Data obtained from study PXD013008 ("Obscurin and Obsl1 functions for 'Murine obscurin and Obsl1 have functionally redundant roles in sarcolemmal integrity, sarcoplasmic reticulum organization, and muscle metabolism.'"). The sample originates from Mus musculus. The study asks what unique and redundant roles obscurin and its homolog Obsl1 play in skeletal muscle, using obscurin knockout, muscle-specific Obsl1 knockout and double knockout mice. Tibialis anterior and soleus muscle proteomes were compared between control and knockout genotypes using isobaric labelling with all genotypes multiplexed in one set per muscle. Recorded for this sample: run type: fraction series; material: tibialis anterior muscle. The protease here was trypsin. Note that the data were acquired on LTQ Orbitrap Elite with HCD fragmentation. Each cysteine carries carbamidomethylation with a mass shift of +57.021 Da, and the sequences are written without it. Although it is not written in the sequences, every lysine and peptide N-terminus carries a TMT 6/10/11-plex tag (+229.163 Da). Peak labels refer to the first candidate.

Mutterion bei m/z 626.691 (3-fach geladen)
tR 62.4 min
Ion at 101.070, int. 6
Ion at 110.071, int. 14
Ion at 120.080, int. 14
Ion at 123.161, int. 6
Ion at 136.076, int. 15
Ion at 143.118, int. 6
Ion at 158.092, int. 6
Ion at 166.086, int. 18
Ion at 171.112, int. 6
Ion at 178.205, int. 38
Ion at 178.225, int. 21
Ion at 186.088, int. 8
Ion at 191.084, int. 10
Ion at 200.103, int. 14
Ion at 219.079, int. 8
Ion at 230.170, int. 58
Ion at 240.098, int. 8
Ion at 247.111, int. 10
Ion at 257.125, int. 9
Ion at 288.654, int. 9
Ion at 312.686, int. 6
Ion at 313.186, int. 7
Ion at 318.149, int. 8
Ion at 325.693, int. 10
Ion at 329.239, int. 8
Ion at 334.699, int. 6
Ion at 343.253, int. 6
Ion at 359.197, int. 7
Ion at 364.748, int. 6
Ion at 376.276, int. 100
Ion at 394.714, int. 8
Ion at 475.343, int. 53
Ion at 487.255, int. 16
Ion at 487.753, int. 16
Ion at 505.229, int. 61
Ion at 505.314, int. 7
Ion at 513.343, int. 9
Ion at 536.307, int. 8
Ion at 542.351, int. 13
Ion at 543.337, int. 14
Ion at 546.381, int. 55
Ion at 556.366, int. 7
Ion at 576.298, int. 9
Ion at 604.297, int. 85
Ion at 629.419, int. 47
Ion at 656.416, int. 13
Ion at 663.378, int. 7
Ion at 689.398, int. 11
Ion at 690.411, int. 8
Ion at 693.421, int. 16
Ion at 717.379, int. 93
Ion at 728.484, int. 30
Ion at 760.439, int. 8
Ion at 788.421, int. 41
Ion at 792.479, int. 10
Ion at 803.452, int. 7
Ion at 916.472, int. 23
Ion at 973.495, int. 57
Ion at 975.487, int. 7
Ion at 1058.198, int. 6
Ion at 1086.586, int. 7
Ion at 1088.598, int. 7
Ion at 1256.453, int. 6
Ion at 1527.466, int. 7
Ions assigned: 376.276 y1 +K, 475.343 y2 +V, 546.381 y3 +A, 693.421 y4 +M[Oxidation], 792.479 y5 +V, 505.229 b2 +CD, 604.297 b3 +V, 717.379 b4 +I, 788.421 b5 +A, 916.472 b6 +Q, 973.495 b7 +G, 1086.586 b8 +I, 629.419 y4-CH4SO, 728.484 y5-CH4SO, 576.298 a3, 143.118 int. GI-CO, 158.092 int. QG-CO, 171.112 int. GI, 186.088 int. QG, 191.084 int. M[Oxidation]A-CO, 200.103 int. AQ, 219.079 int. M[Oxidation]A, 247.111 int. VM[Oxidation], 257.125 int. AQG, 313.186 int. IAQ, 318.149 int. VM[Oxidation]A, 101.070 Q immonium, 230.170 whole tag
Possible sequences:
#1 CDVIAQGIVM[Oxidation]AVK | secure, 99%
Modifications: oxidation on M10 | Theoretical neutral mass: 1877.0520 Da | Share of listed intensity explained: 69% | Backbone bonds with an ion: 11 of 12 | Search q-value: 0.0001 | Order not fixed by the main ion series: C1-D2